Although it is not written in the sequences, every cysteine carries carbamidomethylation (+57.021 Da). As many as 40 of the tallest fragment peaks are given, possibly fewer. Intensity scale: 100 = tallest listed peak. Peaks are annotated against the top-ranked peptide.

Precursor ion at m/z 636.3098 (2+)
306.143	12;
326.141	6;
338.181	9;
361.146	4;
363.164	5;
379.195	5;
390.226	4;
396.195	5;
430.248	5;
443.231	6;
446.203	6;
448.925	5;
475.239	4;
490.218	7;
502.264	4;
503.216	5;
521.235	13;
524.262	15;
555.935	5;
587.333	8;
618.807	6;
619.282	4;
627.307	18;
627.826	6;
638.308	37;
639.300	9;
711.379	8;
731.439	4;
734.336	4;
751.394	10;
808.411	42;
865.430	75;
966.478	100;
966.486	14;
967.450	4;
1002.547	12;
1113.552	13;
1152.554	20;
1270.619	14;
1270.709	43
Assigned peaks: [(338.181, "y2+"), (524.262, "y3+"), (638.308, "y4+"), (751.394, "y5+"), (808.411, "y6+"), (865.430, "y7+"), (966.478, "y8+"), (1113.552, "y9+"), (306.143, "b3+"), (521.235, "b6+"), (396.195, "y6-NH3++"), (475.239, "y8-NH3++"), (1152.554, "y10-H2O+"), (446.203, "b5-H2O+"), (503.216, "b6-H2O+"), (627.307, "p-H2O++"), (363.164, "int(GFTG)")]
Putative peptide: TGFTGGINWYR
Reliability: 99%
PTMs: none
Chemical formula: C59H82N16O16
Monoisotopic mass: 1270.6095 Da
Cleavages seen: 8 of 10
Protein: Epoxide hydrolase (CCNA_01287, A0A0H3C661)
Location: 239-249
Organism: Caulobacter vibrioides
Observed mass: 1270.605 Da

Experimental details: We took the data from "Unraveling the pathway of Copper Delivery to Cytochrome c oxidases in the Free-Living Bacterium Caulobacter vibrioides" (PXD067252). In terms of species, the sample is from Caulobacter vibrioides NA1000. Recorded for this sample: strain: NA1000; material: whole cells. The sample was digested using trypsin. These spectra were measured on timsTOF Pro.